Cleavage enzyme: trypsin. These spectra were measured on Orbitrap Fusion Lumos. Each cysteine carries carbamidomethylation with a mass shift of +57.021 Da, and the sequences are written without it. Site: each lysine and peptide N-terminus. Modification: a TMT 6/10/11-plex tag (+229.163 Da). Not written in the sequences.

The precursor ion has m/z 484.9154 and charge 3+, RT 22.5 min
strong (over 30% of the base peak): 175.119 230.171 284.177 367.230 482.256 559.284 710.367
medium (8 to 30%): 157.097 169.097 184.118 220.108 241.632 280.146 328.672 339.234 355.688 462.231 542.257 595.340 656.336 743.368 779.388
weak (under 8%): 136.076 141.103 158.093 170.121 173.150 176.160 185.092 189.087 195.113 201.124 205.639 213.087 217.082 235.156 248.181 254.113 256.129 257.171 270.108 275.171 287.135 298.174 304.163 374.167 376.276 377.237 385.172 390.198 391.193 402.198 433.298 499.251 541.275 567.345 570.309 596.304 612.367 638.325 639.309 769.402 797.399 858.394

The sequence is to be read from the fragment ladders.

With a charge of 3+, the precursor at m/z 484.9154 amounts to 1451.724 Da as a neutral molecule.

From a start of water plus a proton (19.018), the y ions read from the C-terminal end:
y1 175.119: +156.101 = R
y2 304.163: +129.044 = E
y3 391.193: +87.030 = S
y4 462.231: +71.038 = A
y5 559.284: +97.053 = P
y6 656.336: +97.052 = P
y7 743.368: +87.032 = S
y8 858.394: +115.026 = D
From the end of the y ladder to the whole peptide (MH+): 594.34 = residues not identified by this step

b ions, from the N-terminus, starting at a proton (1.007):
b1 367.230: +366.223 = H with the terminal +229.16
b2 482.256: +115.026 = D
b3 595.340: +113.084 = L/I
b4 710.367: +115.027 = D
b5 797.399: +87.032 = S

The matched sequence, HDIDSPPASER, has a theoretical mass of 1451.721 Da. Note that the steps do not separate L from I.

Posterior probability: 99%
Marked peaks:
141.103 → internal PA-CO
157.097 → internal SP-CO
158.093 → y1-NH3
169.097 → internal PA
175.119 → y1
184.118 → b1^2
185.092 → internal SP
189.087 → internal SE-CO
195.113 → internal PP
217.082 → internal SE
230.171 → cleaved tag
241.632 → b2^2
256.129 → internal PAS
280.146 → y5^2
287.135 → y2-NH3
298.174 → b3^2
304.163 → y2
328.672 → y6^2
339.234 → a1
355.688 → b4^2
367.230 → b1
374.167 → y3-NH3
385.172 → internal PASE
390.198 → b5-H2O^2
391.193 → y3
462.231 → y4
482.256 → b2
541.275 → y5-H2O
542.257 → y5-NH3
559.284 → y5
567.345 → a3
595.340 → b3
638.325 → y6-H2O
639.309 → y6-NH3
656.336 → y6
710.367 → b4
743.368 → y7
769.402 → a5
779.388 → b5-H2O
797.399 → b5
858.394 → y8